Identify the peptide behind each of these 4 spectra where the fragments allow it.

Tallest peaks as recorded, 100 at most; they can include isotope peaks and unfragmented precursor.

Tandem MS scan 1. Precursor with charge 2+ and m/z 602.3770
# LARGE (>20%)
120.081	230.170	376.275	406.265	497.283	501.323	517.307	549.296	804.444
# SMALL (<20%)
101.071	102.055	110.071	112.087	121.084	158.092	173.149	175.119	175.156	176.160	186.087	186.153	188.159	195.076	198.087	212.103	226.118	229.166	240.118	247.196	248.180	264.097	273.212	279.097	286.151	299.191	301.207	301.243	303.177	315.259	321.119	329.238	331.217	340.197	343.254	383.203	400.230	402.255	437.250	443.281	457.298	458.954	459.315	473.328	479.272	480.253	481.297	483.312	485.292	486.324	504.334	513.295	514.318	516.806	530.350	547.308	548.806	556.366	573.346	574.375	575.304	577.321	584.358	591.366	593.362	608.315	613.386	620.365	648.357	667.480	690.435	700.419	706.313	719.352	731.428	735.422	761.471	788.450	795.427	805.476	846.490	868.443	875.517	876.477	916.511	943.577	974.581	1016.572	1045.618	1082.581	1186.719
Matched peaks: y1 +K[TMT6plex] 376.275, y2 +Q 504.334, y3 +S 591.366, y4 +V 690.435, y5 +A 761.471, y6 +N 875.517, b1 +[TMT6plex]-V 329.238, b2 +N 443.281, b3 +A 514.318, b4 +V 613.386, b5 +S 700.419, a1 301.243, a3 486.324, immonium Q 101.071, cleaved tag 230.170
Top candidate: [TMT6plex]-VNAVSQK[TMT6plex] 0.99

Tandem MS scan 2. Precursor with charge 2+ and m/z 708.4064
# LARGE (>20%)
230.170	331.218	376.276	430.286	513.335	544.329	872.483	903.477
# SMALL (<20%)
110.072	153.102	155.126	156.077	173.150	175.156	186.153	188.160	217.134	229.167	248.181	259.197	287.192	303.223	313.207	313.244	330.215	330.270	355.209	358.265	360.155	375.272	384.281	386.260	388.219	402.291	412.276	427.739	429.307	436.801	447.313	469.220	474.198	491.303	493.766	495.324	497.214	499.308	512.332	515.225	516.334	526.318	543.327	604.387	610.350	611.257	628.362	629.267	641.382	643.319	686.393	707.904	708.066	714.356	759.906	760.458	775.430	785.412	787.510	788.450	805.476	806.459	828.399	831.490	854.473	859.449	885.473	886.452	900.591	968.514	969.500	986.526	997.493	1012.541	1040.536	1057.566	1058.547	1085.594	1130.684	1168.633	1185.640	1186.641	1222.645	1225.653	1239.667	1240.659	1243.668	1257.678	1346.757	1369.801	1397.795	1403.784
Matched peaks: y1 +K[TMT6plex] 376.276, y2 +H 513.335, y3 +D 628.362, y4 +F 775.430, y4++ 388.219, y5 +P 872.483, y6 +N 986.526, y6++ 493.766, y7 +V 1085.594, b1 +[TMT6plex]-T 331.218, b2 +V 430.286, b3 +N 544.329, b4 +P 641.382, b5 +F 788.450, b6 +D 903.477, b7 +H 1040.536, y1-H2O 358.265, y2-H2O 495.324, y3-H2O 610.350, y5-H2O 854.473, y5-H2O++ 427.739, y6-H2O 968.514, y6-NH3 969.500, b2-H2O 412.276, b3-H2O 526.318, b6-H2O 885.473, b6-NH3 886.452, a1 303.223, a2 402.291, a3 516.334, a5 760.458, a7 1012.541, PFD internal 360.155, NPFD internal 474.198, PFDH internal 497.214, immonium H 110.072, cleaved tag 230.170
Top candidate: [TMT6plex]-TVNPFDHK[TMT6plex] 0.99

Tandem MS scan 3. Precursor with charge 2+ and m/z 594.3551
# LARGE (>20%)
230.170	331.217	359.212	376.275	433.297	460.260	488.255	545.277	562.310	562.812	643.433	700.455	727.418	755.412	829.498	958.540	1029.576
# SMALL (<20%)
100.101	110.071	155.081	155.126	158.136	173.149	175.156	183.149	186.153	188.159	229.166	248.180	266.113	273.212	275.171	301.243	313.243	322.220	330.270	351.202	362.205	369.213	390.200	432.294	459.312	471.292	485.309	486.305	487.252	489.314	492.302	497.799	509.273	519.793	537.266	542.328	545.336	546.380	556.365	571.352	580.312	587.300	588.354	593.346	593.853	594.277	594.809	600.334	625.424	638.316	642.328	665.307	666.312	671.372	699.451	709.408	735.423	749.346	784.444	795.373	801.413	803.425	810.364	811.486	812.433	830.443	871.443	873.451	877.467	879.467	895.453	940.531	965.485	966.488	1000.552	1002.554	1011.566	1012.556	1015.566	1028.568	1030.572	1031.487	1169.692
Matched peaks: y1 +K[TMT6plex] 376.275, y2 +G 433.297, y3 +I 546.380, y4 +P 643.433, y4++ 322.220, y5 +G 700.455, y6 +E 829.498, b1 +[TMT6plex]-E 359.212, b2 +E 488.255, b3 +G 545.277, b4 +P 642.328, b5 +I 755.412, b6 +G 812.433, y4-H2O 625.424, y6-H2O 811.486, a1 331.217, a2 460.260, a5 727.418, a6 784.444, GP internal 155.081, cleaved tag 230.170
Top candidate: [TMT6plex]-EEGPIGK[TMT6plex] 0.99

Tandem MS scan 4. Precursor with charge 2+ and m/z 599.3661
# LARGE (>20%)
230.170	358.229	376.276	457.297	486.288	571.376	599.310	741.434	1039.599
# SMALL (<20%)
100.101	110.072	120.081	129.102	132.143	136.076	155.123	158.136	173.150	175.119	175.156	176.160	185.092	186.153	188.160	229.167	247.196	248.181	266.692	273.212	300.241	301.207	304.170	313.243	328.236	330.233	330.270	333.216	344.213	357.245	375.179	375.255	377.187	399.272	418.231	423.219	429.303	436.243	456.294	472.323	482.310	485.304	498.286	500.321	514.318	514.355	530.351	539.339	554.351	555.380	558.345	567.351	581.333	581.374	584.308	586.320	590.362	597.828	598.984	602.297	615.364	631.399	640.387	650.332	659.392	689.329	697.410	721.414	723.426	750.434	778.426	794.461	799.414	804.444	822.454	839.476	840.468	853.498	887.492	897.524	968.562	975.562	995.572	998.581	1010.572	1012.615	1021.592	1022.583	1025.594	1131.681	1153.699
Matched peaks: y1 +K[TMT6plex] 376.276, y2 +Y 539.339, y3 +T 640.387, y6 +TGV 897.524, b1 +[TMT6plex]-A 301.207, b4 +TGV 558.345, b5 +T 659.392, b6 +Y 822.454, b6-H2O 804.444, a1 273.212, a4 530.351, a5 631.399, a6 794.461, precursor-H2O++ 590.362, immonium Y 136.076, cleaved tag 230.170
Top candidate: [TMT6plex]-ATGVTYK[TMT6plex] 0.80 / anything else 0.20

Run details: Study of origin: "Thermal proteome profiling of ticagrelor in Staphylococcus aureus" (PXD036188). The sample material stems from Staphylococcus aureus. Cleaved with trypsin. Instrument | Q Exactive.